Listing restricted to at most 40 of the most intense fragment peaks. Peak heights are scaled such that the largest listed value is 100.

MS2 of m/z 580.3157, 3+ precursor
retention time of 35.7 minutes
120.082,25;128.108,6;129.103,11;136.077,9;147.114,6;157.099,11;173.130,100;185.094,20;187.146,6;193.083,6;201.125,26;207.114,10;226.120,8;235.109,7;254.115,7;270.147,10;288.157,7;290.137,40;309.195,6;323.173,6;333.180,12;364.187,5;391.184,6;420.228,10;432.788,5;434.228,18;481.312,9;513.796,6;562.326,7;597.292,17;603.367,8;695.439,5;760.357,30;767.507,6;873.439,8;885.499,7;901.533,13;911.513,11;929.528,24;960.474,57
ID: FSVIRPQTPPPQTPSS
Probability: 99%
Close rivals: -
Modified residues: none
Chemical formula: C78H123N21O24
Precursor error: +11.7 ppm
Explained intensity: 30%
Bond coverage: 8 of 15
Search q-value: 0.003
Protein's organism: Homo sapiens
Observed mass: 1737.925 Da
Cleavage: one end was not made by the enzyme
Peak annotations:
120.082,imm. F
193.083,y(2)
207.114,a(2)
235.109,b(2)
290.137,y(3)
323.173,int. PPQ
391.184,y(4)
420.228,int. PPPQ
513.796,b(9) 2+
562.326,b(10) 2+
603.367,b(5)
901.533,a(8)
911.513,b(8)-H2O
929.528,b(8)

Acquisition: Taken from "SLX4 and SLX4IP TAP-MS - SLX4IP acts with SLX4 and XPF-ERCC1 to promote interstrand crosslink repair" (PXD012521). The sample analysed here came from Homo sapiens. Recorded for this sample: strain: HEK293T; material: cells; treatment: mitomycin C; dose: 100 ng/ml; time: 24 h; extract: tandem affinity purification (streptavidin and S-protein beads). Enzyme: trypsin. Spectra from Q Exactive, fragmentation method HCD.